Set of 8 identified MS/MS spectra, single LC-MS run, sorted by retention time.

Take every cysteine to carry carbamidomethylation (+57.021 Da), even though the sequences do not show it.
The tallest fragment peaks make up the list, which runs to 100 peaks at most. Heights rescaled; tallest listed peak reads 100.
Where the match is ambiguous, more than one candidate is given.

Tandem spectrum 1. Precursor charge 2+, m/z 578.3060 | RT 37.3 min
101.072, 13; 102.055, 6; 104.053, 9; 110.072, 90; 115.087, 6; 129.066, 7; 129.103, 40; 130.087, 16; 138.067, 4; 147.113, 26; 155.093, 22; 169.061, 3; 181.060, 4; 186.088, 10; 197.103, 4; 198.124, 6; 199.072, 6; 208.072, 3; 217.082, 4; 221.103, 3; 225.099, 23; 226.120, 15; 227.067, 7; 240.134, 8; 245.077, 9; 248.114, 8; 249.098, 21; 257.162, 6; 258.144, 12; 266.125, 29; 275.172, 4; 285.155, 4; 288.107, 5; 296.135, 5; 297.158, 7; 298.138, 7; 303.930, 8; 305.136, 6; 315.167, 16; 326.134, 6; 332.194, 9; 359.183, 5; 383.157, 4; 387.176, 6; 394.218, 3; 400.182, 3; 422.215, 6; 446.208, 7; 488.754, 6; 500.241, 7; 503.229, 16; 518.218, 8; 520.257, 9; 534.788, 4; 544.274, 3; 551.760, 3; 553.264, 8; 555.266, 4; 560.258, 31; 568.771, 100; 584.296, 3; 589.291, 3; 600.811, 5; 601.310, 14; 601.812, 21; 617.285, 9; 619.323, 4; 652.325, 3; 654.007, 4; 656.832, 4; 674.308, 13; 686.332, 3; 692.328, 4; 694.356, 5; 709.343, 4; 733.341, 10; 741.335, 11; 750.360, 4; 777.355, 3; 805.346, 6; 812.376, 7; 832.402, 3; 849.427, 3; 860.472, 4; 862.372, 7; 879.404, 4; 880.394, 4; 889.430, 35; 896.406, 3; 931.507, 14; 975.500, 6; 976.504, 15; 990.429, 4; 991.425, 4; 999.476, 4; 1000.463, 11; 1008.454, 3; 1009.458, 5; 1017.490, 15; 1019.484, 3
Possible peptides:
1. SHAELTEQIK (confident, 99%)
Peak labels: 101.072 [immonium Q], 102.055 [immonium E], 110.072 [immonium H], 129.103 [y1-H2O], 130.087 [y1-NH3], 147.113 [y1], 197.103 [a2], 225.099 [b2], 296.135 [b3], 520.257 [b5-H2O], 534.788 [y9++], 601.310 [y5-NH3], 860.472 [y7], 896.406 [b8], 931.507 [y8]

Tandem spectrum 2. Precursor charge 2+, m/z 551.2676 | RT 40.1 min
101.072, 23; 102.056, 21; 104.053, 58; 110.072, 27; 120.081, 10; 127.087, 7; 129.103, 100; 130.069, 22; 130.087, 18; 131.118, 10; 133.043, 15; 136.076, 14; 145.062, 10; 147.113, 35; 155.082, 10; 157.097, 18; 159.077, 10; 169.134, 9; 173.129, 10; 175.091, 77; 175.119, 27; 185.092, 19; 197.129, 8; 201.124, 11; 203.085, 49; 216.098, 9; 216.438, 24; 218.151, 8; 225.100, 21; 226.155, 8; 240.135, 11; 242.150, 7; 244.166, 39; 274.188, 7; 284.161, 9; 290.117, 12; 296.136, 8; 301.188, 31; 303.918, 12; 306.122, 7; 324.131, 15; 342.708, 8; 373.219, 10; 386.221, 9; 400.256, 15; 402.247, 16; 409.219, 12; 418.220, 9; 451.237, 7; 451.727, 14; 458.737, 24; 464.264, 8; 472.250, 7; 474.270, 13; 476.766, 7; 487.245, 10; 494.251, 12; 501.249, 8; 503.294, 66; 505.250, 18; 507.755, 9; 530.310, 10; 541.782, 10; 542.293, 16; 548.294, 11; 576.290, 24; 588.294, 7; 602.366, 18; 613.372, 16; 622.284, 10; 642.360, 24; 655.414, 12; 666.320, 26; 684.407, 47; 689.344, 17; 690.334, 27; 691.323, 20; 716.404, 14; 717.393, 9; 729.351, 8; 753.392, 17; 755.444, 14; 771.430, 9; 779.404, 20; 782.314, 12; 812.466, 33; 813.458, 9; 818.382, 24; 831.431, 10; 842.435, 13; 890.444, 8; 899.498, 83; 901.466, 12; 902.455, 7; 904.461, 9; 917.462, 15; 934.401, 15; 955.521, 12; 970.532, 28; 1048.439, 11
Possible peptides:
1. SPVETCGVPR (fairly confident, 90%)
Peak labels: 102.056 [immonium E], 133.043 [immonium C(cam)], 157.097 [a2], 175.119 [y1], 185.092 [b2], 284.161 [b3], 507.755 [y9++], 588.294 [y5], 689.344 [y6], 818.382 [y7], 917.462 [y8]
Likely co-fragmented peptide: RFNSANEDNVTQVR [z=3] - 274.188 [y2], 402.247 [y3], 418.220 [b3], 503.294 [y4], 505.250 [b4], 576.290 [b5], 602.366 [y5], 690.334 [b6], 716.404 [y6], 831.431 [y7], 934.401 [b8], 1048.439 [b9]

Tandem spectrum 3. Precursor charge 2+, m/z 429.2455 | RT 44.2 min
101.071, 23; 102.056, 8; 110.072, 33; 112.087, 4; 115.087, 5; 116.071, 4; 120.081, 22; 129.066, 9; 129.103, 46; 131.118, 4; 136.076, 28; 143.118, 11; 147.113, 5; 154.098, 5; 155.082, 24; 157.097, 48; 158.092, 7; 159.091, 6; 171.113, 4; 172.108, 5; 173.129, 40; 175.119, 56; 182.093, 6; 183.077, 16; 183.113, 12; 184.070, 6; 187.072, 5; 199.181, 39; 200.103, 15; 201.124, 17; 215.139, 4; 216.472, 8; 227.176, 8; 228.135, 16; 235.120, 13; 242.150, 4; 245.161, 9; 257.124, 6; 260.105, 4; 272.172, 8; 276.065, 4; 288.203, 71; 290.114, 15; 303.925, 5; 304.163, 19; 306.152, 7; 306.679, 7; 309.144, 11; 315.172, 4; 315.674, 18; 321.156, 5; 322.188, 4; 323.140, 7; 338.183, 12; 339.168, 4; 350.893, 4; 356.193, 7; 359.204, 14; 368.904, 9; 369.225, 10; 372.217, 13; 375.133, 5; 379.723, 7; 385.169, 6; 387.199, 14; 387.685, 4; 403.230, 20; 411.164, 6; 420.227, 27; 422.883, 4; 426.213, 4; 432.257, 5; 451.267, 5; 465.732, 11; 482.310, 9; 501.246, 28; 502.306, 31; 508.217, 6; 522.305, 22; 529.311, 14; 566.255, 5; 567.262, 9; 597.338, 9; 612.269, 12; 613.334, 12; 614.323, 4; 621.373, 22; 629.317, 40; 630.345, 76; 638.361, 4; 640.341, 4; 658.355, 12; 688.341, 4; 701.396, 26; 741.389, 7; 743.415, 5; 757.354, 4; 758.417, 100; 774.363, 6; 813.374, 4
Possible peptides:
1. VGAQVDLR (confident, 99%)
Peak labels: 101.071 [immonium Q], 112.087 [immonium R-NH3], 129.103 [a2], 157.097 [b2], 158.092 [y1-NH3], 175.119 [y1], 228.135 [b3], 257.124 [int GAQ], 288.203 [y2], 306.679 [y5-H2O++], 338.183 [b4-H2O], 339.168 [b4-NH3], 356.193 [b4], 403.230 [y3], 613.334 [y5-NH3], 701.396 [y6], 741.389 [y7-NH3], 758.417 [y7]

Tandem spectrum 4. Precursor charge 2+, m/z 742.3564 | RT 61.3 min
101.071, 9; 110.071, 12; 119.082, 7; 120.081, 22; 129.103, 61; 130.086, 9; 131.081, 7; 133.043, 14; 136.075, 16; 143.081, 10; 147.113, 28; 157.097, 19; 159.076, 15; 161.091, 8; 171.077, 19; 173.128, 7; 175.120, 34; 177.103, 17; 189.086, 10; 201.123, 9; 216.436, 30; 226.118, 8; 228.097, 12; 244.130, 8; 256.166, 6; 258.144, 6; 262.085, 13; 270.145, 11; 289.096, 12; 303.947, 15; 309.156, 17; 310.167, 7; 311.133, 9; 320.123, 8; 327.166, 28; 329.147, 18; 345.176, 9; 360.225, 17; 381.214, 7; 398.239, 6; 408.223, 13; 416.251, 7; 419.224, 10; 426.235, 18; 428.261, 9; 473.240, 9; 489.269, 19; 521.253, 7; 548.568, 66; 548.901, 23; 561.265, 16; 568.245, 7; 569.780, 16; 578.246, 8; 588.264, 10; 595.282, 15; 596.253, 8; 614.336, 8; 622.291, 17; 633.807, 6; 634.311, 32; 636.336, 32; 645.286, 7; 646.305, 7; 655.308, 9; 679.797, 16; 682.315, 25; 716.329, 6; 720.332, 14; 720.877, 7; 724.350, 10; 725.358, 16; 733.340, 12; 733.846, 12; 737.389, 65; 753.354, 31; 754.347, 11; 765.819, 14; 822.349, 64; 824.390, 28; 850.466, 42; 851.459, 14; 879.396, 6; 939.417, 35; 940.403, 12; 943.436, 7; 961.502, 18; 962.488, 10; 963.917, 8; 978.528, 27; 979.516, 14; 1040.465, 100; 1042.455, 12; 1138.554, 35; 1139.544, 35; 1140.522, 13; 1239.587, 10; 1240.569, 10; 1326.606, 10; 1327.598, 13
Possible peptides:
1. GVSTVTDAASGTFDR (confident, 99%)
Peak labels: 120.081 [immonium F], 129.103 [a2], 157.097 [b2], 175.120 [y1], 226.118 [b3-H2O], 244.130 [b3], 327.166 [b4-H2O], 345.176 [b4], 426.235 [b5-H2O], 561.265 [y11-H2O++], 595.282 [y5], 655.308 [y13-H2O++], 682.315 [y6], 733.340 [precursor-H2O++], 733.846 [precursor-NH3++], 753.354 [y7], 824.390 [y8], 939.417 [y9], 1040.465 [y10], 1139.544 [y11], 1240.569 [y12], 1327.598 [y13]

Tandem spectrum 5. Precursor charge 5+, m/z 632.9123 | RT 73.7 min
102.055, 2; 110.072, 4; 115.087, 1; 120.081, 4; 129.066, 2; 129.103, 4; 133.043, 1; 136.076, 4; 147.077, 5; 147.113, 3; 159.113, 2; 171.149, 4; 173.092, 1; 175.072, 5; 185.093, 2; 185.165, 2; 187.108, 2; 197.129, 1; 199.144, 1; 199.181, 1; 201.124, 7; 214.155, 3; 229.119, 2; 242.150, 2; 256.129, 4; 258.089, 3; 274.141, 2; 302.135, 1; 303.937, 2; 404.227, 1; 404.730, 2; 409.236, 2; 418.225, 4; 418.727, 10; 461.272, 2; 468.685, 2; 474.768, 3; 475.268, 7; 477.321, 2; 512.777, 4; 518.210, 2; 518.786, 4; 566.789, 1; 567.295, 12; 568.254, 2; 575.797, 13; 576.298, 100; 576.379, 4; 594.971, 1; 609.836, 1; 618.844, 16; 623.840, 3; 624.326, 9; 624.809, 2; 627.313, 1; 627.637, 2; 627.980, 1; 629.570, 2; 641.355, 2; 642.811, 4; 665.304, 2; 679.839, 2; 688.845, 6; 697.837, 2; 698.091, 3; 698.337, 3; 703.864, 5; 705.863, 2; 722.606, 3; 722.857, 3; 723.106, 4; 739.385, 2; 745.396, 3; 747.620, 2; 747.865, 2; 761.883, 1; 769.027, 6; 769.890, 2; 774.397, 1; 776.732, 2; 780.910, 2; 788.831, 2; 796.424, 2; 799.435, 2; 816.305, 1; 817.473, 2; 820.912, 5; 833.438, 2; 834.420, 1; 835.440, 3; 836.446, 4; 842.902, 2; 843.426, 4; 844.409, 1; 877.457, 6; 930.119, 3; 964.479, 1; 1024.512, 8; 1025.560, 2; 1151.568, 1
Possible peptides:
1. SSVVDDMVHSNHVLYAPGERPDHCVVIK (fairly confident, 90%)
Peak labels: 102.055 [immonium E], 110.072 [immonium H], 129.103 [y1-H2O], 133.043 [immonium C(cam)], 136.076 [immonium Y], 147.077 [a2], 147.113 [y1], 175.072 [b2], 256.129 [b3-H2O], 274.141 [b3], 418.225 [y10+++], 703.864 [y12++], 739.385 [y13++], 776.732 [y20+++], 820.912 [y14++], 877.457 [y15++], 930.119 [y24+++]

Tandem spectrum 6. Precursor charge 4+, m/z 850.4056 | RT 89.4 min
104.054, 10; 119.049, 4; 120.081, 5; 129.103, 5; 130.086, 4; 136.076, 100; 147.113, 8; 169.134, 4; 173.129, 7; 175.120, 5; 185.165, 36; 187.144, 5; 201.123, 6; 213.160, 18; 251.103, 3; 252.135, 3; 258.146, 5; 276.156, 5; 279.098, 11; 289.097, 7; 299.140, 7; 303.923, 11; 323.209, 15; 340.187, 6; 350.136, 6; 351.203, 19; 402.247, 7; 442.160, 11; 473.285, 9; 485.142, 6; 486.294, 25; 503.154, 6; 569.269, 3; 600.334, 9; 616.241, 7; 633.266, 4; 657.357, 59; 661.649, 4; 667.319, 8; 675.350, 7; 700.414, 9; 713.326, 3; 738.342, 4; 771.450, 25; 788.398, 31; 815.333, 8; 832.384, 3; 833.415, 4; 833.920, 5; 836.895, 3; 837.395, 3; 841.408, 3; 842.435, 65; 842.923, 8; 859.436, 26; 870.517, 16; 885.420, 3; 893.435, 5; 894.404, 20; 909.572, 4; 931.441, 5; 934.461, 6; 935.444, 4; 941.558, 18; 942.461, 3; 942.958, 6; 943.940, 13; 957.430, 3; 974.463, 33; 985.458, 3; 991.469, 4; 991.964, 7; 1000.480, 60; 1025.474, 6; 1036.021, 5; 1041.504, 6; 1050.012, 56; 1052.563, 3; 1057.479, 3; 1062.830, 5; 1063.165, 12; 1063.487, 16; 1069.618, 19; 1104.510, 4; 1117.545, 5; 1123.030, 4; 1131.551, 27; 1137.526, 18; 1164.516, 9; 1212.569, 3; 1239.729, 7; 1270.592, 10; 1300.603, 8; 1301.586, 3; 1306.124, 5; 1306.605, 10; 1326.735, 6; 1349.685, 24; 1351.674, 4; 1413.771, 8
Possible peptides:
1. VITNFNSAHDTDRNLSVDVYYDAMGNPLEK (fairly confident, 90%)
Peak labels: 104.054 [immonium M], 120.081 [immonium F], 129.103 [y1-H2O], 130.086 [y1-NH3], 136.076 [immonium Y], 147.113 [y1], 173.129 [int LS-CO], 185.165 [a2], 201.123 [int LS], 213.160 [b2], 251.103 [int YD-CO], 258.146 [y2-H2O], 276.156 [y2], 279.098 [int YD], 340.187 [int PLE], 350.136 [int YDA], 442.160 [int YYD], 486.294 [y4], 569.269 [y10++], 600.334 [y5], 657.357 [y6], 667.319 [b18+++], 788.398 [y7], 859.436 [y8], 893.435 [b16++], 934.461 [b17-NH3++], 942.958 [b17++], 957.430 [y9-NH3], 974.463 [y9], 991.469 [b18-H2O++], 991.964 [b18-NH3++], 1000.480 [b18++], 1041.504 [b19-NH3++], 1050.012 [b19++], 1062.830 [y28+++], 1063.165 [y28+++ 13C], 1123.030 [b20-NH3++], 1131.551 [b20++], 1137.526 [y10], 1270.592 [b22++]

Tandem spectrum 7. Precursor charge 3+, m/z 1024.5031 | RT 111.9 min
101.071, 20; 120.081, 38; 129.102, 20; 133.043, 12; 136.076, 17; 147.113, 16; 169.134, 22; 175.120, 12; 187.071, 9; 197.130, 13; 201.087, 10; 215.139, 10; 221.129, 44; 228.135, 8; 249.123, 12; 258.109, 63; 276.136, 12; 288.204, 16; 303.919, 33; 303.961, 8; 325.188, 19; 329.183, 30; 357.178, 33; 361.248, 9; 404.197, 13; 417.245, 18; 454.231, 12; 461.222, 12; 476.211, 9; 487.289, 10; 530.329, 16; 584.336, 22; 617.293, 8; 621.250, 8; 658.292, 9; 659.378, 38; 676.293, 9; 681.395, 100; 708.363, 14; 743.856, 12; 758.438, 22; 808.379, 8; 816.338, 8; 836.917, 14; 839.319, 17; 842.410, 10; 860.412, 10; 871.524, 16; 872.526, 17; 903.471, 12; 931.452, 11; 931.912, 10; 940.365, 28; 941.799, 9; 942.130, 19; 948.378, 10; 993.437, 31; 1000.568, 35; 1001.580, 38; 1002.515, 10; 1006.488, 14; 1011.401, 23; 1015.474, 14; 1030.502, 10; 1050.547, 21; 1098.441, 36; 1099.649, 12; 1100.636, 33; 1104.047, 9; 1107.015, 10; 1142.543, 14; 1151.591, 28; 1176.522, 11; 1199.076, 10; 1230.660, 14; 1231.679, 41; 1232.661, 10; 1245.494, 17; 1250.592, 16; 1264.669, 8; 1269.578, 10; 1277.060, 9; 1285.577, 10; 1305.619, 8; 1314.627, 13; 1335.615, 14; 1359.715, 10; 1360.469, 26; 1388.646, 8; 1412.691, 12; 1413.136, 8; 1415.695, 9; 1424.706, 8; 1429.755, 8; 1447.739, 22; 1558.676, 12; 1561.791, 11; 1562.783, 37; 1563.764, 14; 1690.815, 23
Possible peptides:
1. TFPVQEYFLEDCIQMTQFIPPPKDK (fairly confident, 90%)
Peak labels: 101.071 [immonium Q], 120.081 [immonium F], 129.102 [y1-H2O], 133.043 [immonium C(cam)], 136.076 [immonium Y], 147.113 [y1], 221.129 [a2], 249.123 [b2], 487.289 [y4], 584.336 [y5], 681.395 [y6], 941.799 [y23+++], 942.130 [y23+++ 13C], 1104.047 [y18++], 1305.619 [y21-NH3++], 1429.755 [y12]
Likely co-fragmented peptide: ADAVQDSEMVELVELEIR [z=2] - 175.120 [y1], 187.071 [b2], 258.109 [b3], 288.204 [y2], 357.178 [b4], 417.245 [y3], 530.329 [y4], 659.378 [y5], 758.438 [y6], 816.338 [b8], 871.524 [y7], 1000.568 [y8], 1359.715 [y11]

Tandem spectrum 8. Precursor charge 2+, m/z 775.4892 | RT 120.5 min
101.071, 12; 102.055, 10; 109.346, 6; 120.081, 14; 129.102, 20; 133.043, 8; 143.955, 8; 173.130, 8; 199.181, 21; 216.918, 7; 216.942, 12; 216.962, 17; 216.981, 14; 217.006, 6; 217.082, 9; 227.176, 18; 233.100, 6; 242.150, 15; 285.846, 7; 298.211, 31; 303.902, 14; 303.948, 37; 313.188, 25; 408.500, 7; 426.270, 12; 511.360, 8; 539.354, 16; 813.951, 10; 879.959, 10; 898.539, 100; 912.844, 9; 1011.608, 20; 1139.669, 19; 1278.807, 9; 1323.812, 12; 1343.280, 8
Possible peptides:
1. LIALQIPLLTEGIR (fairly confident, 90%)
Peak labels: 101.071 [immonium Q], 102.055 [immonium E], 199.181 [a2], 227.176 [b2], 242.150 [int LQ], 298.211 [b3], 313.188 [int ALQ], 426.270 [int IALQ], 511.360 [a5], 539.354 [b5], 898.539 [y8], 1011.608 [y9], 1139.669 [y10], 1323.812 [y12]

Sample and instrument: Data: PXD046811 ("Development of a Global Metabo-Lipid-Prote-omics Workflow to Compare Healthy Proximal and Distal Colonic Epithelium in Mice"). Source species: Mus musculus. MTBE/MeOH/NH4Cl extraction; protein pellet lysed in urea, reduced, alkylated, trypsin digested, C18 desalted; nanoLC Q Exactive HF-X, DDA, positive mode. Recorded for this sample: genotype: wild type; health: healthy. Digestion of the proteins employed trypsin. Peptides were fragmented with HCD and the spectra were recorded on Q Exactive HF-X.